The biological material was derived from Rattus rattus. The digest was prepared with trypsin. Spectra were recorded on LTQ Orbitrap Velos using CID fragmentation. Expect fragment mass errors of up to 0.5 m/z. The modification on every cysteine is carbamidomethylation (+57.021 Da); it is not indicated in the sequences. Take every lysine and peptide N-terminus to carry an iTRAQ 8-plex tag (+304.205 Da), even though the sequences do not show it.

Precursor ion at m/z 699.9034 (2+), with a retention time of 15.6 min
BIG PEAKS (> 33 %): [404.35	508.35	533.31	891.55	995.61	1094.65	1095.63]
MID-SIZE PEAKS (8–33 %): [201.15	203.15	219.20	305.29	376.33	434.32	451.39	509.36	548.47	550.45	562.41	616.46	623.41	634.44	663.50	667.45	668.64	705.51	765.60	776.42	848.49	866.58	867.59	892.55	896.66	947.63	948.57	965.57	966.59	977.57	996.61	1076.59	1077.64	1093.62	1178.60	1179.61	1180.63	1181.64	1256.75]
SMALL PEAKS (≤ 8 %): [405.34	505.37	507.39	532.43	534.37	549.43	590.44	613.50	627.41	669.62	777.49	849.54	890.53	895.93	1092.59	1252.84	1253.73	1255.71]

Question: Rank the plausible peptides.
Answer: VETAADGK [almost certain, 99%]

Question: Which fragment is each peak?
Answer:
y2	508.35
b6	891.55
b1	404.35
y7	995.61
b2	533.31
b6 M+1	892.55
y6	866.58
b5	776.42
y1	451.39
y2 M+1	509.36
y7 M+1	996.61
y5	765.60
b3-H2O	616.46
y6 M+1	867.59
y7-H2O	977.57
b3	634.44
y3	623.41
b4	705.51
b7	948.57
a1	376.33
b2 M+1	534.37
b1 M+1	405.34
b5 M+1	777.49
a2	505.37